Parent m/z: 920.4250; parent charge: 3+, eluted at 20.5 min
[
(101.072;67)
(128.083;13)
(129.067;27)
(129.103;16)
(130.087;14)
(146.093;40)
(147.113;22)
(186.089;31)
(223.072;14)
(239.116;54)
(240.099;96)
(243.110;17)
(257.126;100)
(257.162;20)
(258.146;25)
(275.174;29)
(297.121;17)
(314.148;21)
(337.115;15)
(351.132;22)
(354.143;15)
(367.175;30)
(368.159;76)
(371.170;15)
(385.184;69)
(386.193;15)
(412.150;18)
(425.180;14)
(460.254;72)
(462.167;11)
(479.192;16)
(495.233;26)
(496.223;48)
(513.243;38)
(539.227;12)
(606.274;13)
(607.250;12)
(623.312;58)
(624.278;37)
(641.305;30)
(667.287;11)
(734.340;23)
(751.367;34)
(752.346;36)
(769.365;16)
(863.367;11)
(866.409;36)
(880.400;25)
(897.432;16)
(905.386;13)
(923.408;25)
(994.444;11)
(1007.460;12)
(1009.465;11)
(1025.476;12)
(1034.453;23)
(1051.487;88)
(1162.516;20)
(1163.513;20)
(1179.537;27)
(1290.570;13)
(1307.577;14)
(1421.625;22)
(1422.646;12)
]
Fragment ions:
- 147.11: y1
- 275.17: y2
- 460.25: y4
- 623.31: y5
- 751.37: y6
- 866.41: y7
- 994.44: y8
- 1051.49: y9
- 1179.54: y10
- 1307.58: y11
- 1421.63: y12
- 257.13: b2
- 385.18: b3
- 513.24: b4
- 641.31: b5
- 769.37: b6
- 897.43: b7
- 1025.48: b8
- 129.10: y1-H2O
- 130.09: y1-NH3
- 257.16: y2-H2O
- 258.15: y2-NH3
- 734.34: y6-NH3
- 1034.45: y9-NH3
- 1162.52: y10-NH3
- 1290.57: y11-NH3
- 923.41: y16-NH3++
- 239.12: b2-H2O
- 240.10: b2-NH3
- 367.18: b3-H2O
- 368.16: b3-NH3
- 495.23: b4-H2O
- 496.22: b4-NH3
- 624.28: b5-NH3
- 752.35: b6-NH3
- 880.40: b7-NH3
- 1007.46: b8-H2O
- 101.07: a1
- 186.09: int(NA)
- 243.11: int(QN)
- 314.15: int(QNA)
- 371.17: int(QQN)
- 1163.51: y10-NH3 13C
Best hit: QQQQQQQQQNANQQGQDQYGQQK
Confidence: 0.99
Competing matches: none close
Modifications: none
Formula: C109H171N41O44
Bonds covered: 18 of 22
Protein match: Ras-like protein 1 (RAS1, Q59XU5)
Protein positions: 178-200
Protein's organism: Candida albicans
Residues the ladder does not order: Q9-A11, G20-Q21

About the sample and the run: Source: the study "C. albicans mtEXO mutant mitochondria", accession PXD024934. The analysed material came from Candida albicans. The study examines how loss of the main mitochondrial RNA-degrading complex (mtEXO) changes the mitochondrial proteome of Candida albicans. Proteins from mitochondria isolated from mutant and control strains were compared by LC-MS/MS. The sample was digested using trypsin. Setup: LTQ Orbitrap Elite, HCD.